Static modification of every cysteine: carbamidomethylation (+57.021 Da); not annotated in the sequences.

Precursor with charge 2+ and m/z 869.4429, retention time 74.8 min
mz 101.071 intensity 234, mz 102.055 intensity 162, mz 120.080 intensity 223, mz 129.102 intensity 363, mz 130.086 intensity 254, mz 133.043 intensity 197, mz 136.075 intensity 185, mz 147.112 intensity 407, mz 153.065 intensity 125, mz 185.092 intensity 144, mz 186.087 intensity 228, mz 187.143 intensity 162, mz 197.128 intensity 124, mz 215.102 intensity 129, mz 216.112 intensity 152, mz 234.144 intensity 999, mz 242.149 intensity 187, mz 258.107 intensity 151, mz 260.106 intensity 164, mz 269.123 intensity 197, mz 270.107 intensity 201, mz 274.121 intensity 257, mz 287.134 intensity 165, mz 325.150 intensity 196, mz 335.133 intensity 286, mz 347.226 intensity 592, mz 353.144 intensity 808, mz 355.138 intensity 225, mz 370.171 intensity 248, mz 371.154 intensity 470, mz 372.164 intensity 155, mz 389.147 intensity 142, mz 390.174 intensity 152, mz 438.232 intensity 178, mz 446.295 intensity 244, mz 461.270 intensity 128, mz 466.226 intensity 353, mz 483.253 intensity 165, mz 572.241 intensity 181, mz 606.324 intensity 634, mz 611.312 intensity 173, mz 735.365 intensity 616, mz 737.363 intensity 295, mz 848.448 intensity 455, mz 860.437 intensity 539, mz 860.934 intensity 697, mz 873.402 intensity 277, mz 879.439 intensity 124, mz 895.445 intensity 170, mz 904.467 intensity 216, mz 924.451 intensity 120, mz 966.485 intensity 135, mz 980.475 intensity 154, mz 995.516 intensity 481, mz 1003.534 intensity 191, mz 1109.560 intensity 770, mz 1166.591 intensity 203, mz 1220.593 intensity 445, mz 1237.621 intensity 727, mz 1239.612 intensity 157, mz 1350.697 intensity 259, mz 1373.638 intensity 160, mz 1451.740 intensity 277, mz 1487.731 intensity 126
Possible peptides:
  QGTTLQNFLECVISK (0.99)
Chemical formula: C75H124N20O25S | Monoisotopic mass: 1736.8767 Da | Cleavages seen: 13 of 14 | Residues the ladder does not order: Q1-G2
Peak identities: a1 101.07, Imm-E 102.06, Imm-F 120.08, y1-H2O 129.10, y1-NH3 130.09, Imm-C(cam) 133.04, y1 147.11, b2 186.09, y2 234.14, LQ internal 242.15, CV internal 260.11, b3-H2O 269.12, b3-NH3 270.11, b3 287.13, y3 347.23, b4-H2O 370.17, b4-NH3 371.15, ECV internal 389.15, QNF internal 390.17, y4 446.30, b5-H2O 483.25, y5 606.32, b6-H2O 611.31, y6 735.37, y7 848.45, precursor-H2O++ 860.44, precursor-NH3++ 860.93, b8-NH3 873.40, y8 995.52, y9 1109.56, y10-NH3 1220.59, y10 1237.62, y11 1350.70, b12-H2O 1373.64, y12 1451.74

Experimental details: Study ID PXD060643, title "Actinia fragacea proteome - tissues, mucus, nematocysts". Sampled organism(s): Actinia fragacea. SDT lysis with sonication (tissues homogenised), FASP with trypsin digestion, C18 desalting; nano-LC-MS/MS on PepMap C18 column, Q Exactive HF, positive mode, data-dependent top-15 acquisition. Recorded for this sample: extract: SDT buffer protein extract, trypsin digest. The protease here was trypsin. Recorded on Q Exactive HF.